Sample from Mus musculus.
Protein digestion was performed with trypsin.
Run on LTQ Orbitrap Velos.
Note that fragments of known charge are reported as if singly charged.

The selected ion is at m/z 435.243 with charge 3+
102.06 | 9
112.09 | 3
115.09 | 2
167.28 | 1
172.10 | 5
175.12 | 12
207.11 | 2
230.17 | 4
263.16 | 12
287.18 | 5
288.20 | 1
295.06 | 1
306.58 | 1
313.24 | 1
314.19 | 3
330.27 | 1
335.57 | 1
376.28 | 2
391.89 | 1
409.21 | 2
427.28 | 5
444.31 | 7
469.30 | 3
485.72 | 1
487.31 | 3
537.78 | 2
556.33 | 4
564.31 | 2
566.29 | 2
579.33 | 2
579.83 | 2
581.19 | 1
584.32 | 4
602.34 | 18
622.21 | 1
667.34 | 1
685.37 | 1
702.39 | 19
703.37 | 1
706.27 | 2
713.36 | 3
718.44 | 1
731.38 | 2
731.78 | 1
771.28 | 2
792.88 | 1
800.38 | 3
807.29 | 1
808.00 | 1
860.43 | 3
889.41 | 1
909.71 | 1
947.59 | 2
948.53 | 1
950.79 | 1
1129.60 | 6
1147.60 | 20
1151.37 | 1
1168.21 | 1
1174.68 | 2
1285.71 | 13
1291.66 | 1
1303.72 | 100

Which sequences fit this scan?
#1 EK(tmt)DEELRR | 99%

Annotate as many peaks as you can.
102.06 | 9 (a1)
112.09 | 3 (Imm-R-NH3)
115.09 | 2 (none)
167.28 | 1 (none)
172.10 | 5 (none)
175.12 | 12 (y1)
207.11 | 2 (none)
230.17 | 4 (whole tag)
263.16 | 12 (none)
287.18 | 5 (y4 2+)
288.20 | 1 (none)
295.06 | 1 (none)
306.58 | 1 (none)
313.24 | 1 (none)
314.19 | 3 (y2-NH3)
330.27 | 1 (none)
335.57 | 1 (none)
376.28 | 2 (none)
391.89 | 1 (none)
409.21 | 2 (y6 2+)
427.28 | 5 (y3-NH3)
444.31 | 7 (y3)
469.30 | 3 (b2-H2O)
485.72 | 1 (none)
487.31 | 3 (b2)
537.78 | 2 (none)
556.33 | 4 (y4-NH3)
564.31 | 2 (none)
566.29 | 2 (none)
579.33 | 2 (y7-NH3 2+)
579.83 | 2 (none)
581.19 | 1 (none)
584.32 | 4 (b3-H2O)
602.34 | 18 (b3)
622.21 | 1 (none)
667.34 | 1 (none)
685.37 | 1 (y5-NH3)
702.39 | 19 (y5)
703.37 | 1 (none)
706.27 | 2 (none)
713.36 | 3 (b4-H2O)
718.44 | 1 (none)
731.38 | 2 (b4)
731.78 | 1 (none)
771.28 | 2 (none)
792.88 | 1 (none)
800.38 | 3 (y6-NH3)
807.29 | 1 (none)
808.00 | 1 (none)
860.43 | 3 (b5)
889.41 | 1 (none)
909.71 | 1 (none)
947.59 | 2 (none)
948.53 | 1 (none)
950.79 | 1 (none)
1129.60 | 6 (b7)
1147.60 | 20 (none)
1151.37 | 1 (none)
1168.21 | 1 (none)
1174.68 | 2 (y7)
1285.71 | 13 (none)
1291.66 | 1 (none)
1303.72 | 100 (p)

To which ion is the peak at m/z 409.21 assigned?
m/z 409.21 corresponds to y6 2+, i.e. the last 6 residues (DEELRR), charge 2+.